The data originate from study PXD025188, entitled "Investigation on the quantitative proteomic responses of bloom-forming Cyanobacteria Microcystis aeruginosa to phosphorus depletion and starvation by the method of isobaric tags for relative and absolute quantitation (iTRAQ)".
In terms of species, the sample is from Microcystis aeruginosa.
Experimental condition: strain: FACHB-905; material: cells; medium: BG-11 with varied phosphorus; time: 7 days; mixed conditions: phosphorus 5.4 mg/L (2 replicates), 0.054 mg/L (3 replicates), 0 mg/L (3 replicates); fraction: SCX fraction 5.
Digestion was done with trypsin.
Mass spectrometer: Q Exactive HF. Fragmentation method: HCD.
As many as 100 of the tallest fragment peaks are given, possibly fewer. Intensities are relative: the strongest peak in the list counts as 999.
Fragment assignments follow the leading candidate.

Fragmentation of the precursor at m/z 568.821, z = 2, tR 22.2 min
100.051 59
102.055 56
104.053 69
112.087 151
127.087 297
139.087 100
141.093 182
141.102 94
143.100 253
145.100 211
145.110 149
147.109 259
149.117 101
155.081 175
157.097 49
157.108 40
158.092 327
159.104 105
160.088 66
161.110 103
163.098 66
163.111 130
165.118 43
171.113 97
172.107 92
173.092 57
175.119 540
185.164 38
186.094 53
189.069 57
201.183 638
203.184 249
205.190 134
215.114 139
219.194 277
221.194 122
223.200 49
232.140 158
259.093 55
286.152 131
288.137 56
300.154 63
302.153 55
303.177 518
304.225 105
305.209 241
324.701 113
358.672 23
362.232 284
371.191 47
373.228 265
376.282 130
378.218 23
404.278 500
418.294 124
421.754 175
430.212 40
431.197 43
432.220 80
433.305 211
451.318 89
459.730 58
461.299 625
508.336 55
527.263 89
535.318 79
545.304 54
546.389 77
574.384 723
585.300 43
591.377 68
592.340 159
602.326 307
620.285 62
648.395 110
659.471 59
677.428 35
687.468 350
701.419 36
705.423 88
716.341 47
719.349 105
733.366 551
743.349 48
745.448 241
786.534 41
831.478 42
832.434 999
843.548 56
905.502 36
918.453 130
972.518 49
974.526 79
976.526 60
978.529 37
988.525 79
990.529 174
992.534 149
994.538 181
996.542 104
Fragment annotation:
102.055	imm(E)
104.053	imm(M)
112.087	imm(R-NH3)
157.108	y1-H2O
158.092	y1-NH3
175.119	y1
215.114	y2-NH3
232.140	y2
286.152	y3-NH3
300.154	GLE internal
302.153	MGL internal
303.177	y3
358.672	y7-NH3++
371.191	GLEA internal
376.282	a1
404.278	b1
431.197	MGLE internal
432.220	y4
535.318	b2
545.304	y5
585.300	y6-NH3
592.340	b3
602.326	y6
677.428	a4
705.423	b4
716.341	y7-NH3
733.366	y7
905.502	b6
Best match: [+304.2054]-VMGLEAGR
How sure: confident
PTMs: an iTRAQ 8-plex tag on the N-terminus
Monoisotopic mass: 1135.6326 Da
Explained intensity: 29%
Cleavages seen: 7 of 7
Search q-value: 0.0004
Taxon: Microcystis aeruginosa
Neutral mass: 1135.627 Da
Residues whose order the peaks leave open: none